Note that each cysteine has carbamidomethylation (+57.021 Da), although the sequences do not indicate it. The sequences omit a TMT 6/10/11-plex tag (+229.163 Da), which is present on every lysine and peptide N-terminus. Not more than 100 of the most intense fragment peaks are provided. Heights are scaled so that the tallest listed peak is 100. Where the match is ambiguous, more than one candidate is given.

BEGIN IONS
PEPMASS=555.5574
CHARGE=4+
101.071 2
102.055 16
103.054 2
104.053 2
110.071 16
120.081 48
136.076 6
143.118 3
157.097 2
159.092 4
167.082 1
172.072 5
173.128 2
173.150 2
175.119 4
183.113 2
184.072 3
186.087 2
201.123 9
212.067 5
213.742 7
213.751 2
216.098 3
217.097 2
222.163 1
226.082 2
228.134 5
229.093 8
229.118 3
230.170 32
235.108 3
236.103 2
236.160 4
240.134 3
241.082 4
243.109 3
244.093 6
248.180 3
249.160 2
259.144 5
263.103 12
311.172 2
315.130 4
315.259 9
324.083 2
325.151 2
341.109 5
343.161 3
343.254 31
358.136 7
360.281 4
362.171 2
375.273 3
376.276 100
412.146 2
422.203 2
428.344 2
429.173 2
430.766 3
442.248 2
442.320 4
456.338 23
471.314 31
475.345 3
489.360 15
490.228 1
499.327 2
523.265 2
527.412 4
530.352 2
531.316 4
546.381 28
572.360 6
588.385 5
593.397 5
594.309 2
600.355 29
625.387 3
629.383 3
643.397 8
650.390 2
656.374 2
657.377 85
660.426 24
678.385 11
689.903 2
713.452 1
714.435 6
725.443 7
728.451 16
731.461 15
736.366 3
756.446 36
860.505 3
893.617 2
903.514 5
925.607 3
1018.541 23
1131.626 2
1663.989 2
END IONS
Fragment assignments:
m/z 101.071: imm(Q)
m/z 102.055: imm(E)
m/z 120.081: imm(F)
m/z 157.097: internal-GV
m/z 172.072: internal-NG
m/z 186.087: internal-AN
m/z 201.123: internal-DI-28
m/z 216.098: internal-NE-28
m/z 226.082: internal-NE-18
m/z 228.134: internal-IN
m/z 229.093: internal-NN
m/z 229.118: internal-DI
m/z 230.170: cleaved tag
m/z 235.108: internal-FD-28
m/z 243.109: internal-ANG
m/z 244.093: internal-NE
m/z 263.103: internal-FD
m/z 315.130: internal-QEG
m/z 315.259: a1
m/z 343.161: internal-DIN
m/z 343.254: b1
m/z 358.136: internal-NNE
m/z 362.171: internal-VFD
m/z 376.276: y1
m/z 429.173: internal-NNEA
m/z 471.314: b2
m/z 489.360: y2
m/z 490.228: internal-FDIN
m/z 546.381: y3
m/z 572.360: a3
m/z 600.355: b3
m/z 629.383: a4
m/z 643.397: y4-17
m/z 657.377: b4
m/z 660.426: y4
m/z 714.435: y5-17
m/z 728.451: a5
m/z 731.461: y5
m/z 756.446: b5
m/z 860.505: y6
m/z 903.514: b6
m/z 1018.541: b7
m/z 1131.626: b8
Candidate: IQEGVFDINNEANGIK 99%
Molecular formula: C92[13C]8H161N23[15N]2O31
Monoisotopic mass: 2218.1999 Da
Bond coverage: 14 of 15
Source protein: Ras-related protein Rab-2A (RAB2A, P61019)
Species: Homo sapiens
Observed mass: 2218.200 Da

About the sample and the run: The sample originates from Homo sapiens. The sample: material: esophageal biopsy; multiplexed: Barrett's esophagus, paired adjacent normal and non-Barrett's control biopsies. Digestion protease: trypsin. Instrument used: Q Exactive HF-X. Fragment peaks have been charge-reduced to 1+ wherever their charge could be determined.